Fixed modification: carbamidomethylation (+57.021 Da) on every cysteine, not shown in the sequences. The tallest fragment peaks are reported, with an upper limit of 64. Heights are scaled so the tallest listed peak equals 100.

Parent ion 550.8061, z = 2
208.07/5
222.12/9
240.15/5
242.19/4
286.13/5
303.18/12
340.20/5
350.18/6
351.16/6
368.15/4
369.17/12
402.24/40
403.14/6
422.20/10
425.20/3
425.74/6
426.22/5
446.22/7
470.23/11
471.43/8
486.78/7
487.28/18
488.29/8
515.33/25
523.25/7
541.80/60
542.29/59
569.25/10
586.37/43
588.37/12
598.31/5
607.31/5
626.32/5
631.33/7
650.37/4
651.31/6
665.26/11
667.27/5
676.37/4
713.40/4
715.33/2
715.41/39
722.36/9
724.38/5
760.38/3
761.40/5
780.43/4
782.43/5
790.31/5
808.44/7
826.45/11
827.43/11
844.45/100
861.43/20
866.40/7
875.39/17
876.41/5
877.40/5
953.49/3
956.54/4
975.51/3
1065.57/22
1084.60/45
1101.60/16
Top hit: QKEEALVQR
ID confidence: 99%
PTMs: none | Elemental formula: C46H81N15O16 | Theoretical neutral mass: 1099.5986 Da | Precursor error: -0.8 ppm | Intensity explained: 53% | Bonds covered: 7 of 8 | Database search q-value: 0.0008 | Source protein: Hsp90 co-chaperone Cdc37-like 1 (Cdc37l1, Q9CZP7) | Order not fixed by the main ion series: Q8-R9
Peak identities:
208.07/5 n/a
222.12/9 n/a
240.15/5 n/a
242.19/4 n/a
286.13/5 n/a
303.18/12 y2
340.20/5 n/a
350.18/6 b6++
351.16/6 n/a
368.15/4 n/a
369.17/12 b3-NH3
402.24/40 y3
403.14/6 n/a
422.20/10 n/a
425.20/3 n/a
425.74/6 n/a
426.22/5 n/a
446.22/7 n/a
470.23/11 n/a
471.43/8 n/a
486.78/7 y8++
487.28/18 n/a
488.29/8 n/a
515.33/25 y4
523.25/7 n/a
541.80/60 prec-H2O++
542.29/59 prec-NH3++
569.25/10 b5-NH3
586.37/43 y5
588.37/12 n/a
598.31/5 n/a
607.31/5 n/a
626.32/5 n/a
631.33/7 n/a
650.37/4 n/a
651.31/6 n/a
665.26/11 n/a
667.27/5 n/a
676.37/4 n/a
713.40/4 n/a
715.33/2 n/a
715.41/39 y6
722.36/9 n/a
724.38/5 n/a
760.38/3 n/a
761.40/5 n/a
780.43/4 b7-H2O
782.43/5 n/a
790.31/5 n/a
808.44/7 n/a
826.45/11 y7-H2O
827.43/11 y7-NH3
844.45/100 y7
861.43/20 n/a
866.40/7 n/a
875.39/17 n/a
876.41/5 n/a
877.40/5 n/a
953.49/3 n/a
956.54/4 n/a
975.51/3 n/a
1065.57/22 n/a
1084.60/45 n/a
1101.60/16 n/a

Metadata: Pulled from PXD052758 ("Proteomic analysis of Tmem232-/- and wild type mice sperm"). The sample comes from Mus musculus. Experimental condition: material: sperm from caudal epididymis; time: 8 weeks old; multiplexed genotypes: Tmem232 knockout and wild type. Proteins were cut into peptides with trypsin. Recorded on timsTOF Pro. Charge deconvolution was applied to those fragments whose charge was readable.